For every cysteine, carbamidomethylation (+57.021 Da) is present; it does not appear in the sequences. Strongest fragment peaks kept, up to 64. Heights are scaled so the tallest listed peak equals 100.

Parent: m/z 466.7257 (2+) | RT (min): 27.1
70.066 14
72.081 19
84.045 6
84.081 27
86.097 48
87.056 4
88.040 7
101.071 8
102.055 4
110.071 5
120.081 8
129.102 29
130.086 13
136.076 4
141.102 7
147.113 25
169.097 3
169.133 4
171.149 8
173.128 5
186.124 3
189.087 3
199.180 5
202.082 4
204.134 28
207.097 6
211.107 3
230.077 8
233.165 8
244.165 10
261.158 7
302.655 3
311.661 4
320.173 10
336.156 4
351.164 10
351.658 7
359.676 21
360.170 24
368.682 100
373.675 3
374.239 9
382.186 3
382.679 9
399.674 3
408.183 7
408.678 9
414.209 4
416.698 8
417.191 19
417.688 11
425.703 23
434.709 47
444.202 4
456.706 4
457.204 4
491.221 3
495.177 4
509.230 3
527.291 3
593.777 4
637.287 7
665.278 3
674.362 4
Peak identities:
- immonium P, 70.066
- immonium K-NH3, 84.081
- y1-H2O, 129.102
- y1-NH3, 130.086
- y1, 147.113
- y2-H2O, 186.124
- y2, 204.134
- y3, 261.158
- y11-H2O²⁺, 414.209
- b6, 457.204
Peptide call: SASGPGGTGGGK [40%]
Neutral mass: 931.437 Da

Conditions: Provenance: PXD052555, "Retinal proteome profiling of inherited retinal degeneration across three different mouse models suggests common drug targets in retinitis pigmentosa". Sample source (organism): Mus musculus. The sample: material: retina; genotype: wild type; health: healthy; time: postnatal day 38; setting: dark rearing to postnatal day 28, then cyclic light rearing for 9 days; sex: female. Proteins were proteolysed with trypsin. Run on Q Exactive, fragmented with HCD.